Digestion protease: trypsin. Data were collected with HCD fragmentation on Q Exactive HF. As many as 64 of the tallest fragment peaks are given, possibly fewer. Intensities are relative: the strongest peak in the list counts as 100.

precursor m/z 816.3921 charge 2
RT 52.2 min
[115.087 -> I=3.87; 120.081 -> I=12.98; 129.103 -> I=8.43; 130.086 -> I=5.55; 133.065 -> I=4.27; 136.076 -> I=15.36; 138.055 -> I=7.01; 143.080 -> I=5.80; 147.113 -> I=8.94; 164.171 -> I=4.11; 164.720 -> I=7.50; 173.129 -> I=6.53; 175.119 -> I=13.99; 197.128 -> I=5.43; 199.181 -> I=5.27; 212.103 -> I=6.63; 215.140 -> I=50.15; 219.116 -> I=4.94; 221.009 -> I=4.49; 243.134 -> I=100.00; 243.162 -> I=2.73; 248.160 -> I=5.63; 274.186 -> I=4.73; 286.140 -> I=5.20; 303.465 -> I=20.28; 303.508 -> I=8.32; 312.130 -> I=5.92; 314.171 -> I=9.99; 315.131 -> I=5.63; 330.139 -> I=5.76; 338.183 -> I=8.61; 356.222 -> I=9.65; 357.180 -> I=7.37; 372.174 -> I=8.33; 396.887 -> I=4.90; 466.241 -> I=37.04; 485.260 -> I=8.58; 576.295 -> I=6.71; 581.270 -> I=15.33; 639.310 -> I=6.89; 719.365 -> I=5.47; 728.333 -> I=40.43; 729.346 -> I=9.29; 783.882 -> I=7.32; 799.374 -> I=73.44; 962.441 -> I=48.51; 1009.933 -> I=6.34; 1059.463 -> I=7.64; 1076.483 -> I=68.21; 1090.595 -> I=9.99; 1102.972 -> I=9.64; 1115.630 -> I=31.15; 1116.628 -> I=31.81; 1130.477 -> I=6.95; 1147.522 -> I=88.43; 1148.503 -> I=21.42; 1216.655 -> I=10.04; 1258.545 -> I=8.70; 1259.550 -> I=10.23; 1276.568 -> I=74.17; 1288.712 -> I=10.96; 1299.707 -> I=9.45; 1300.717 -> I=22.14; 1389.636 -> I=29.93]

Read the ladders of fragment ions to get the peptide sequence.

For the precursor at m/z 816.3921 in charge state 2+, the neutral mass is 1630.770 Da.

y ladder, read from the C-terminal end, beginning with water plus a proton (19.018):
y1 175.119: +156.101 = R
y2 338.183: +163.064 = Y
y3 466.241: +128.058 = Q
y4 581.270: +115.029 = D
y5 728.333: +147.063 = F
y6 799.374: +71.041 = A
y7 962.441: +163.067 = Y
y8 1076.483: +114.042 = N
y9 1147.522: +71.039 = A
y10 1276.568: +129.046 = E
y11 1389.636: +113.068 = L/I
Mass difference, last y ion to MH+: 242.14 = a mass that would fit E + L/I, or K + N

For the b series, read from the N-terminus and start from a proton (1.007):
b2 243.134: +242.127 = a mass that would fit E + L/I, or K + N
b3 356.222: +113.088 = L/I
b4 485.260: +129.038 = E

These singly charged ions give only part of the sequence: (242.127 Da)LEANYAFDQYR. Any L could be I.

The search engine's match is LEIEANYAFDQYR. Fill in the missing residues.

The gap of 242.127 is LE, calculated 242.127.
The peptide's calculated mass is 1630.763 Da.

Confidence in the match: firm, 99%
Fragment annotation: immonium F at 120.08 | immonium Y at 136.08 | y1 at 175.12 | a2 at 215.14 | internal-AF at 219.12 | b2 at 243.13 | internal-IEA at 314.17 | internal-EAN at 315.13 | y2 at 338.18 | b3 at 356.22 | y3 at 466.24 | b4 at 485.26 | y4 at 581.27 | y5 at 728.33 | y6 at 799.37 | y7 at 962.44 | y8-NH3 at 1059.46 | y8 at 1076.48 | y9-NH3 at 1130.48 | y9 at 1147.52 | y10-H2O at 1258.55 | y10-NH3 at 1259.55 | y10 at 1276.57 | y11 at 1389.64